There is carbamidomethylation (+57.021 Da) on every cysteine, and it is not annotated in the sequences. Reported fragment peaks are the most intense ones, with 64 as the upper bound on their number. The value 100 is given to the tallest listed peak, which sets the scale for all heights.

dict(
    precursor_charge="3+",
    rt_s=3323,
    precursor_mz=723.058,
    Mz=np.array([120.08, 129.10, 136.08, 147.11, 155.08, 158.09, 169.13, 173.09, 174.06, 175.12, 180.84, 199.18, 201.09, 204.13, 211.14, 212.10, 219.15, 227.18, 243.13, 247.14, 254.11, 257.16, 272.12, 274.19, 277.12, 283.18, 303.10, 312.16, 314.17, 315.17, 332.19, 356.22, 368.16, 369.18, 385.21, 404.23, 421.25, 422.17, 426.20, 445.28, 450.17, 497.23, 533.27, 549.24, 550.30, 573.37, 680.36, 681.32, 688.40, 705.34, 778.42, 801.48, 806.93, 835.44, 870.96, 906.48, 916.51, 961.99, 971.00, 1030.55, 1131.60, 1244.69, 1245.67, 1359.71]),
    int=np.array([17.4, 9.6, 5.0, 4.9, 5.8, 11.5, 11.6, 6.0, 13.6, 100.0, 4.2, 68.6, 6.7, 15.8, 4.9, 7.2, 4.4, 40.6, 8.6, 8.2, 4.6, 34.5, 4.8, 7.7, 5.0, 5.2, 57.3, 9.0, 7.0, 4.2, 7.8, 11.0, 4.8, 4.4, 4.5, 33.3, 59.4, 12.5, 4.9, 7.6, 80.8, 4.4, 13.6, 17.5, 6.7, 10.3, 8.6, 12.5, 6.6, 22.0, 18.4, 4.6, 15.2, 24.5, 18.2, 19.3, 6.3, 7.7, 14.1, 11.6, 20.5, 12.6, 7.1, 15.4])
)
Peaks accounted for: y1-H2O 129.10; y1 147.11; a2 199.18; y2 204.13; GGP internal 212.10; b2 227.18; EAA-H2O internal 254.11; EAA internal 272.12; PVD internal 312.16; LEA internal 314.17; y3-NH3 315.17; y3 332.19; b3 356.22; GPVD internal 369.18; LEAA internal 385.21; y4 445.28; y5 573.37; y12^2 680.36; y6 688.40; y14^2 778.42; y7 801.48; y15^2 806.93; y16^2 835.44; y17^2 870.96; y18^2 906.48; y8 916.51; y19-H2O^2 961.99; y19^2 971.00; y9 1030.55; y10 1131.60; y11 1244.69; y12 1359.71
Rank 1: LLEAAGGPVDLTNDLDKLQGK (near certain)
Explained intensity: 42%; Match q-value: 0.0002; Precursor neutral mass: 2166.152 Da

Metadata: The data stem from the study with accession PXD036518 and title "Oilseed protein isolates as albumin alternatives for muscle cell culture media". Recorded for this sample: organism: Brassica napus; material: rapeseed protein isolate; extract: alkaline extraction, acid precipitation, soluble at pH 7.2, ultrafiltration 3 kDa. The peptides result from digestion with trypsin. Fragmentation by HCD; spectra measured on Orbitrap Exploris 480.